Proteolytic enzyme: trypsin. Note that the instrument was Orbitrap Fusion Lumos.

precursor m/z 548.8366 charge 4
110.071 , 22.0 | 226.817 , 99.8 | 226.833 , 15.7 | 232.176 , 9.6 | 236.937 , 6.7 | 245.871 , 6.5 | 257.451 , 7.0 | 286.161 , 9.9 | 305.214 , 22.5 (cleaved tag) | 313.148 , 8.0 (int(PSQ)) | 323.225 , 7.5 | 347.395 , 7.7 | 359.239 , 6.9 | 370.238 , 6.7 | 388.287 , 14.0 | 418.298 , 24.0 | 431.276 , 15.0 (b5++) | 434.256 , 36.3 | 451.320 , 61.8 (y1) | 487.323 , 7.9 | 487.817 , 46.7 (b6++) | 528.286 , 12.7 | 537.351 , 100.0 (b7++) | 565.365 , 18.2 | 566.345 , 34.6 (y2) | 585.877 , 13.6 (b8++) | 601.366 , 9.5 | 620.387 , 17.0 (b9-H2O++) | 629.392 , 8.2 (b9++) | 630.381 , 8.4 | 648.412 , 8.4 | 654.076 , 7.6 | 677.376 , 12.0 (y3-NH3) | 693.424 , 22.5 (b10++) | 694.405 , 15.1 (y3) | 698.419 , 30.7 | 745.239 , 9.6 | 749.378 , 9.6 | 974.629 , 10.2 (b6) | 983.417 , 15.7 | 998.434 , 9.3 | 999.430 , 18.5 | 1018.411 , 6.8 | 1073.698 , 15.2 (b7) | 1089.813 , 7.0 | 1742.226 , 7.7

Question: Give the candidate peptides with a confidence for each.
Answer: [TMTpro]-RVTTVLVPSQLQDK[TMTpro]
Conf.: secure, 99%

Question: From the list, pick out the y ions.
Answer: y1, y2 and y3.

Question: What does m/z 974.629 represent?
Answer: At m/z 974.629: b6, corresponding to the first 6 residues (RVTTVL), charge 1+.

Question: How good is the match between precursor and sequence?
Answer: Using the theoretical m/z of 548.8369, one obtains an error of -0.6 ppm.